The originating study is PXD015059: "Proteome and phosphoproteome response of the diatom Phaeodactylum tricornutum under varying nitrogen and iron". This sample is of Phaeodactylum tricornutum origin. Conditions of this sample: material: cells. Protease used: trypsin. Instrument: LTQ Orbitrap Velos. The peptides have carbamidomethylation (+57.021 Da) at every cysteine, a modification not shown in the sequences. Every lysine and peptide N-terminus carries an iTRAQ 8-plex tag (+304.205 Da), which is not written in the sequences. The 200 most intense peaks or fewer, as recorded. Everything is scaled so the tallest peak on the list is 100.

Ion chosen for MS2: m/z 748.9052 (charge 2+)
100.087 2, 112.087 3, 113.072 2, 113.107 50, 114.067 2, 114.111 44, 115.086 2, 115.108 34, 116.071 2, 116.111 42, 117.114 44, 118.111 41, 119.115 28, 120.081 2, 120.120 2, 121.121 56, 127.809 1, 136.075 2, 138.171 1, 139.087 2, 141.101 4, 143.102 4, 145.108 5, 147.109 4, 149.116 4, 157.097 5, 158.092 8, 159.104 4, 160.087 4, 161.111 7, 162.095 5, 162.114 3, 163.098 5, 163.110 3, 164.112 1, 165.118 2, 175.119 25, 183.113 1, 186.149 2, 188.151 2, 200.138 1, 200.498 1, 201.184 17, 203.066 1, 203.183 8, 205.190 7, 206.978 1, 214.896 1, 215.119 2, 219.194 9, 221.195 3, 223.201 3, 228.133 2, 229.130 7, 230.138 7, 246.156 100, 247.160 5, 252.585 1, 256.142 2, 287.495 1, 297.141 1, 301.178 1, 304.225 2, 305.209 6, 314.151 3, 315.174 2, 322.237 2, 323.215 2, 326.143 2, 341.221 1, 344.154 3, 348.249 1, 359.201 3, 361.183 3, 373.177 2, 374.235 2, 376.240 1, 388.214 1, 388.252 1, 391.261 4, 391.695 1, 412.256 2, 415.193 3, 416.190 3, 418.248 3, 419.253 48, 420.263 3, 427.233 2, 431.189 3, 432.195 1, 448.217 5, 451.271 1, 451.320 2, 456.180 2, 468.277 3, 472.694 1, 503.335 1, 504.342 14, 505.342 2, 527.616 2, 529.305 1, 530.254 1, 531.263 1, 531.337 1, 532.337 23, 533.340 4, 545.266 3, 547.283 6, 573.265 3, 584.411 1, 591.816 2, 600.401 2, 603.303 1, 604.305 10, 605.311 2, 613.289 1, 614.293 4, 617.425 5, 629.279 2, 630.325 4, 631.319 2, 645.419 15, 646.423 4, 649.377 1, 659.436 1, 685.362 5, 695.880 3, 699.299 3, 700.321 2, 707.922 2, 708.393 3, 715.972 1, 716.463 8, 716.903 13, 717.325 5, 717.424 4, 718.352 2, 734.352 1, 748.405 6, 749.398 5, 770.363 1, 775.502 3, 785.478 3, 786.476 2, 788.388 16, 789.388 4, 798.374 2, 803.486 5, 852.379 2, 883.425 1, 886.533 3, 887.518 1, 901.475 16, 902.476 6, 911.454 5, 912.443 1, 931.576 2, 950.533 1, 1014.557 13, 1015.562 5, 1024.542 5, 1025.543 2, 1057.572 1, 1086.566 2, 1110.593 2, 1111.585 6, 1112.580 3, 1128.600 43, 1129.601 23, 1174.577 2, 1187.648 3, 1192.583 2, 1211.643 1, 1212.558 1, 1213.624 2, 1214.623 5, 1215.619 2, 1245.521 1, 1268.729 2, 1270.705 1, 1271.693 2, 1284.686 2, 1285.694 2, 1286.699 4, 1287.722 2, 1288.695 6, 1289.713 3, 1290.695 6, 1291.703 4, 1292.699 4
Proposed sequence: NLLASM[Oxidation]VSDAR (prob. 99%)
Modifications: oxidation on M6
Calculated monoisotopic mass: 1495.7971 Da
Intensity explained: 62%
Cleavages seen: 10 of 10
Organism: Phaeodactylum tricornutum
Order not shown by the fragments: none
Fragment ions: 175.119 is y1; 246.156 is y2; 361.183 is y3; 448.217 is y4; 547.283 is y5; 852.379 is y8; 419.253 is b1; 532.337 is b2; 645.419 is b3; 716.463 is b4; 803.486 is b5; 950.533 is b6; 158.092 is y1-NH3; 229.130 is y2-NH3; 344.154 is y3-NH3; 431.189 is y4-NH3; 530.254 is y5-NH3; 630.325 is y6-CH4SO; 788.388 is y8-CH4SO; 901.475 is y9-CH4SO; 1014.557 is y10-CH4SO; 785.478 is b5-H2O; 886.533 is b6-CH4SO; 391.261 is a1; 504.342 is a2; 617.425 is a3; 775.502 is a5; 716.903 is precursor-CH4SO++; 203.066 is SD internal; 112.087 is imm. R-NH3; 113.107 is reporter; 114.111 is reporter; 115.108 is reporter; 116.111 is reporter; 117.114 is reporter; 118.111 is reporter; 119.115 is reporter; 120.120 is reporter; 121.121 is reporter; 247.160 is y2 M+1; 432.195 is y4-NH3 M+1; 505.342 is a2 M+1; 533.340 is b2 M+1; 646.423 is b3 M+1; 786.476 is b5-H2O M+1; 789.388 is y8-CH4SO M+1; 902.476 is y9-CH4SO M+1; 1015.562 is y10-CH4SO M+1